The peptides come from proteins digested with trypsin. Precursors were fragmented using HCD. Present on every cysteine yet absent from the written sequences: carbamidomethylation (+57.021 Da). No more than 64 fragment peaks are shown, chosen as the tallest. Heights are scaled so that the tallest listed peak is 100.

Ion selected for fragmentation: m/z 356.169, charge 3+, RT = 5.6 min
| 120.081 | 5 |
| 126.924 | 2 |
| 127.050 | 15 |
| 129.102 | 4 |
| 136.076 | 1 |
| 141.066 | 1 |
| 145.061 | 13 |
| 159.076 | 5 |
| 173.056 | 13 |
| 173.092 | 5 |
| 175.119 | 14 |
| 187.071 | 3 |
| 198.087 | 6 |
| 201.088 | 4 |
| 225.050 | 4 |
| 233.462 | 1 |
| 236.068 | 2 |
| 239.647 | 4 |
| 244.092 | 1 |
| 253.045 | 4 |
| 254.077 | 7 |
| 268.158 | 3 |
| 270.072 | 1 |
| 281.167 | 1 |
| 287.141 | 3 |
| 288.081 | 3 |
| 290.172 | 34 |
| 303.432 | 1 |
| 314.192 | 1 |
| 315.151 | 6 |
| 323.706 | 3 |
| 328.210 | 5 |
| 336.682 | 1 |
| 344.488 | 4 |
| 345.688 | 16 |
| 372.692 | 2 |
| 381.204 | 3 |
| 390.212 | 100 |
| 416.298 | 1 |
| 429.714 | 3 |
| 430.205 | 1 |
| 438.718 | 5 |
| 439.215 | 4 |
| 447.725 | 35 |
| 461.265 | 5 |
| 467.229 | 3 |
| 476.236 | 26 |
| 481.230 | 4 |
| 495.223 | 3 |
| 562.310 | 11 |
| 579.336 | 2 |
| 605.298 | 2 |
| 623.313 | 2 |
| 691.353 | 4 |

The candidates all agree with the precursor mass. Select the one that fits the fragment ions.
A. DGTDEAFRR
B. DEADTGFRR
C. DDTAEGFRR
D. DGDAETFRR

D fits best. How many b and y ions match? 5 for A, 4 for B, 4 for C and 9 for D.

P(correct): 99%
Fragment matches:
y1: 175.119
y3++: 239.647
y4: 579.336
y4++: 290.172
y6++: 390.212
y7++: 447.725
y8++: 476.236
b2: 173.056
b3: 288.081
y2-NH3: 314.192
y3-NH3: 461.265
y4-NH3: 562.310
y4-H2O++: 281.167
y5-NH3: 691.353
y5-H2O++: 345.688
y6-H2O++: 381.204
y7-H2O++: 438.718
y7-NH3++: 439.215
y8-H2O++: 467.229
b3-H2O: 270.072
a2: 145.061
internal DA-CO: 159.076
internal AE-CO: 173.092
internal DA: 187.071
internal AE: 201.088
internal GDA: 244.092
Imm-F: 120.081